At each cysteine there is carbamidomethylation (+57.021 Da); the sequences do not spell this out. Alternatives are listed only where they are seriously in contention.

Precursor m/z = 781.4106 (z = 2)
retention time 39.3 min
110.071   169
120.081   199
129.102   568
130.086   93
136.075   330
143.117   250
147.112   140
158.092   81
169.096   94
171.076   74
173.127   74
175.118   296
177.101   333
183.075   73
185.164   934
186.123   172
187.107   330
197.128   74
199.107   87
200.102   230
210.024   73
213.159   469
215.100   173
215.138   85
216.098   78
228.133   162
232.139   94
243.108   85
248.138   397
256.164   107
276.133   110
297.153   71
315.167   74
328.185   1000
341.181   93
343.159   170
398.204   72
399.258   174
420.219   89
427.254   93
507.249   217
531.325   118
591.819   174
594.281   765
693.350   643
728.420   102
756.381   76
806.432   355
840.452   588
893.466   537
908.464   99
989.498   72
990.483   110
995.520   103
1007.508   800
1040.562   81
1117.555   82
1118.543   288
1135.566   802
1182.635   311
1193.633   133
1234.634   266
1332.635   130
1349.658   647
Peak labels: 328.185 [b3], 185.164 [a2], 1135.566 [y11], 1007.508 [y10], 594.281 [y6], 1349.658 [y13], 693.350 [y7], 893.466 [y9], 213.159 [b2], 806.432 [y8], 187.107 [internal VS], 175.118 [y1], 1118.543 [y11-NH3], 1234.634 [y12], 507.249 [y5], 399.258 [a4], 215.100 [internal VD], 343.159 [internal DVQ], 228.133 [internal VQ], 1332.635 [y13-NH3], 990.483 [y10-NH3], 169.096 [internal VS-H2O], 232.139 [y2], 427.254 [b4], 420.219 [y4], 243.108 [internal QN], 1117.555 [y11-H2O], 158.092 [y1-NH3], 756.381 [b7], 315.167 [internal NSL], 989.498 [y10-H2O], 297.153 [internal NSL-H2O]
Ranking:
1) IVDVQNSLVSSSTGR [0.99]
Molecular formula: C64H112N20O25
Theoretical neutral mass: 1560.8107 Da
Matched intensity: 65%
Bonds covered: 12 of 14
Protein: Uncharacterized protein (PTTT1_LOCUS14356, A0A8J9X1Z7)
Position in protein: 146-160
Observed mass: 1560.807 Da

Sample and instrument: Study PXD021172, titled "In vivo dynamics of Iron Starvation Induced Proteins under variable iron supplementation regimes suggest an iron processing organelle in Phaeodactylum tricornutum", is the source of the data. This one is from Phaeodactylum tricornutum. Conditions of this sample: material: cells. Protein cleavage by trypsin. Run on Q Exactive Plus.